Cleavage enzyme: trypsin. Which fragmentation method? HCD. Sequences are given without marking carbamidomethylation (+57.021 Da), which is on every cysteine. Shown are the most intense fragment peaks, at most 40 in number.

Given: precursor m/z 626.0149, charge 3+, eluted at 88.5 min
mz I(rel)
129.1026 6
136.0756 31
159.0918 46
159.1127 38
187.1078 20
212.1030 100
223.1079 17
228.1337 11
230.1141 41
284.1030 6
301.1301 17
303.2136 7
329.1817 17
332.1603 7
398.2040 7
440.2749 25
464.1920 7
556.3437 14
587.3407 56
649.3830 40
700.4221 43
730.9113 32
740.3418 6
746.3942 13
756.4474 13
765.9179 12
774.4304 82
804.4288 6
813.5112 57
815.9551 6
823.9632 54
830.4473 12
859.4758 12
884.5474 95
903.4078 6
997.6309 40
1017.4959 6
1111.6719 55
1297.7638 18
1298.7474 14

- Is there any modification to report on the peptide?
  Yes: carbamylation on the N-terminus.

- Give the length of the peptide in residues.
  15 amino acid residues.

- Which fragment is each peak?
  303.2136 -> y2+, 440.2749 -> y3+, 587.3407 -> y4+, 700.4221 -> y5+, 813.5112 -> y6+, 884.5474 -> y7+, 997.6309 -> y8+, 1111.6719 -> y9+, 556.3437 -> y9++, 1297.7638 -> y10+, 649.3830 -> y10++, 730.9113 -> y11++, 774.4304 -> y12++, 823.9632 -> y13++, 230.1141 -> b2+, 329.1817 -> b3+, 129.1026 -> y1-H2O+, 765.9179 -> y12-NH3++, 212.1030 -> b2-H2O+, 398.2040 -> b4-H2O+, 159.1127 -> int. VS-CO, 187.1078 -> int. VS, 228.1337 -> int. NL, 301.1301 -> int. WN, 464.1920 -> int. YWN, 136.0756 -> immonium Y, 159.0918 -> immonium W

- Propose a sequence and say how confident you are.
  (carb)-SVVSYWNLALIFHRK
P(correct): 0.99